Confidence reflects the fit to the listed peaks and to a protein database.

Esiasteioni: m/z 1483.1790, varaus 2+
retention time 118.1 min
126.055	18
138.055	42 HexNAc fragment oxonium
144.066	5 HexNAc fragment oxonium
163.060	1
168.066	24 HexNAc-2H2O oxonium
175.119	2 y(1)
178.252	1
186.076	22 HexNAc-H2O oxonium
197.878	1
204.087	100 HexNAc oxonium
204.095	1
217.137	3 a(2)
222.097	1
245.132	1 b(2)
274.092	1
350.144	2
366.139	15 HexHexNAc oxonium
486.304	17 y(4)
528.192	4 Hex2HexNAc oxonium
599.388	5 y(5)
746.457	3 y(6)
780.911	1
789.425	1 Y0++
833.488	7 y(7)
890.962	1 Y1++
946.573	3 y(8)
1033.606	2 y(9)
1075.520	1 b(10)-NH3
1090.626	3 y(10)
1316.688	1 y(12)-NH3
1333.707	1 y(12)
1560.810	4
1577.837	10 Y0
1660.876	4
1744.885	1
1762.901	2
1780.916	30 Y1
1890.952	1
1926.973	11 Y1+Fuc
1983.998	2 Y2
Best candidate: MIENGSLSFLPTLR carrying about 1388 Da of N-glycan of unsettled composition [0.90]
Neutral mass: 2964.343 Da

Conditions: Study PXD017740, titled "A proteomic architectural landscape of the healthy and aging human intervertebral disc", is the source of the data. Sample origin: Homo sapiens. The sample: material: intervertebral disc; extract: 4M guanidine hydrochloride extract, tryptic peptides; fraction: high pH reversed-phase fraction 2. Digestion of the proteins employed trypsin. Run on Orbitrap Fusion Lumos, fragmented with HCD.